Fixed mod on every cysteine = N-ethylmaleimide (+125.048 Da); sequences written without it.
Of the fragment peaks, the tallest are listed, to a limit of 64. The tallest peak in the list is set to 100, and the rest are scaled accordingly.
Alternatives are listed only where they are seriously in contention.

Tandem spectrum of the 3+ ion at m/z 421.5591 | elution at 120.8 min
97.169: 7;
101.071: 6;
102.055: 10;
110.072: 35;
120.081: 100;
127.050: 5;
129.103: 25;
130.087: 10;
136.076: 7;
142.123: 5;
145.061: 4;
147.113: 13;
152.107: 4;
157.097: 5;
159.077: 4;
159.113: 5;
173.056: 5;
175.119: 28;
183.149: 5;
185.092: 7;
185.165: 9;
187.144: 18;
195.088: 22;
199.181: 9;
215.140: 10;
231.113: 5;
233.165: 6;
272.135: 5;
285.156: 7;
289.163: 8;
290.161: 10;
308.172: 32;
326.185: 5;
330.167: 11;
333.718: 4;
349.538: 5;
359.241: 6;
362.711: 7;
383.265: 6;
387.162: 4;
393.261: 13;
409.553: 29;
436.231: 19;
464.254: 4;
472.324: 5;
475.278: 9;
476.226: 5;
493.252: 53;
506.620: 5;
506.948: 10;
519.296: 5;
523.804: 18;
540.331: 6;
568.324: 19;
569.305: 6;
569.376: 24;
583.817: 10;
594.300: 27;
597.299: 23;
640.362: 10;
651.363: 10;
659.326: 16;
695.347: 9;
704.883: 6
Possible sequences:
1. HGLIFTTGFNR: 99%
PTMs: none
Chemical formula: C58H87N17O15
Calculated mass: 1261.6568 Da
Error: -1.0 ppm
Explained intensity: 48%
Backbone bonds with an ion: 8 of 10
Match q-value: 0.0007
Protein match: Coronin (coro, A0A0B4KEJ7)
Organism: Drosophila melanogaster
Measured neutral mass: 1261.655 Da
Order not shown by the fragments: H1-G2, I4-F5
Peaks accounted for: 120.081 (immonium F), 493.252 (y4), 110.072 (immonium H), 308.172 (b3), 175.119 (y1), 594.300 (y5), 195.088 (b2), 436.231 (y3), 568.324 (b5), 651.363 (b6-H2O), 290.161 (b3-H2O), 695.347 (y6), 289.163 (y2), 540.331 (a5), 272.135 (y2-NH3), 476.226 (y4-NH3), 326.185 (b6-H2O++), 159.077 (internal TG)

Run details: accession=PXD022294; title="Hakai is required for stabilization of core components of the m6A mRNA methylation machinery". Source organism: Drosophila melanogaster. Sample conditions: strain: S2R+; material: cells; genotype: control knockdown (lacZ dsRNA). The protease used was trypsin. MS instrument: Q Exactive Plus | fragmentation: HCD.